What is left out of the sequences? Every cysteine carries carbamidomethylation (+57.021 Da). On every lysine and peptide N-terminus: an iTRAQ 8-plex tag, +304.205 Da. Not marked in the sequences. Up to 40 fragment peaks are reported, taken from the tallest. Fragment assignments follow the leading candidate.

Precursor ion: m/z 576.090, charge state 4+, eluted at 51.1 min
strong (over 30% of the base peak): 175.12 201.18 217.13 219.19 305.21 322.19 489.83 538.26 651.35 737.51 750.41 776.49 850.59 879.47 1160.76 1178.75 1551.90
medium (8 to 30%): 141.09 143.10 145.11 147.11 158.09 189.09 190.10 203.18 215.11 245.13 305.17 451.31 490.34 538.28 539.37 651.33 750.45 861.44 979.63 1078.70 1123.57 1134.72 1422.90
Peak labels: 175.12: y1; 322.19: y2; 538.26: y4; 651.35: y5; 750.41: y6; 879.47: y7; 1123.57: y9; 737.51: b1; 850.59: b2; 489.83: b3 2+; 539.37: b4 2+; 1422.90: b7; 158.09: y1-NH3; 305.17: y2-NH3; 861.44: y7-H2O; 1160.76: b5-H2O; 217.13: int(PF-CO); 245.13: int(PF)
First choice: KIQVTPFEVLSEFR
How sure: 99%
Runners-up: nothing close
Calculated monoisotopic mass: 2300.3354 Da | Bonds covered: 11 of 13 | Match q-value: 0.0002 | Measured neutral mass: 2300.331 Da | Residues the ladder does not order: P6-F7, S11-E12

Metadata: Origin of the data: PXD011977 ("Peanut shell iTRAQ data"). The sample comes from Arachis hypogaea. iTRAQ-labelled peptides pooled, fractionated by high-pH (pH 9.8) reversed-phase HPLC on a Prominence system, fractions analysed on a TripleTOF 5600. The proteins underwent trypsin digestion. The experiment used TripleTOF 5600 as its mass spectrometer.